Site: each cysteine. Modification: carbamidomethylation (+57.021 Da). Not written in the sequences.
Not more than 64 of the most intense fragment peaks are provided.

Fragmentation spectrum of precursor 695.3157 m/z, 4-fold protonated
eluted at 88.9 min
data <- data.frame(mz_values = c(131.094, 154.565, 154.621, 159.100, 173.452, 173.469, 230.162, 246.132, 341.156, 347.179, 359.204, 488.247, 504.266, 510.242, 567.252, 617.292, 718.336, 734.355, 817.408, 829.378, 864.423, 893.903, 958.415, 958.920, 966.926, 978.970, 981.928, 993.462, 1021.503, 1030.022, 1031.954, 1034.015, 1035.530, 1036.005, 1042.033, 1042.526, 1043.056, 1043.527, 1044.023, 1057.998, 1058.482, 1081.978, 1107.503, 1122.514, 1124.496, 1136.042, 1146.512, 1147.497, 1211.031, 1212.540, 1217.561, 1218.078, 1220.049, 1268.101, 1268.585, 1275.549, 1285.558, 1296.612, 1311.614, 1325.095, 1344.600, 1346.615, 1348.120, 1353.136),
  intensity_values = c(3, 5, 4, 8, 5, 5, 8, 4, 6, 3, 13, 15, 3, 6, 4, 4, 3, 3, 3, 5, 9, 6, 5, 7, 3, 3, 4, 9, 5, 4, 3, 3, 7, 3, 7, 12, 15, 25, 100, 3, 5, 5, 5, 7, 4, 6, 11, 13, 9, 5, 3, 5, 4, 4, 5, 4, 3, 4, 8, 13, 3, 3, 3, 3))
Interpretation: HGEEPLPSEEEHCSVVEVTEEEVK, probability 99%
PTMs: only the fixed ones; Elemental formula: C116H180N30O47S; Monoisotopic mass: 2777.2338 Da; Precursor error: -0.0 ppm; Share of listed intensity explained: 35%; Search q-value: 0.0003; Observed mass: 2777.234 Da; Order taken from the database: H1-E3, E4-P5, L6-S8, H12-E17
Marked peaks:
ion	m/z
y4	504.266
y6	734.355
z1	131.094
z2	230.162
z3	359.204
z4	488.247
z5	617.292
z6	718.336
z7	817.408
z13(3+)	510.242
z14(2+)	829.378
z15(2+)	893.903
z16(2+)	958.415
z21(2+)	1220.049
c3	341.156
c5	567.252
c8	864.423
c9	993.462
c10	1122.514
c17(2+)	981.928
c19(2+)	1081.978
c20(2+)	1146.512
c21(2+)	1211.031
c22(2+)	1275.549
c23(2+)	1325.095
z16(2+) M+1	958.920

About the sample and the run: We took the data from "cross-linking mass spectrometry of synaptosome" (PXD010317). The sample analysed here came from Mus musculus. Sample details: run type: fraction series; strain: C57BL/6; material: hippocampus; extract: synaptosome fraction; treatment: DSSO cross-linking; fraction: SCX fraction 17. Proteolysis was carried out with trypsin. Mass spectrometer LTQ Orbitrap Elite, fragmentation ETD.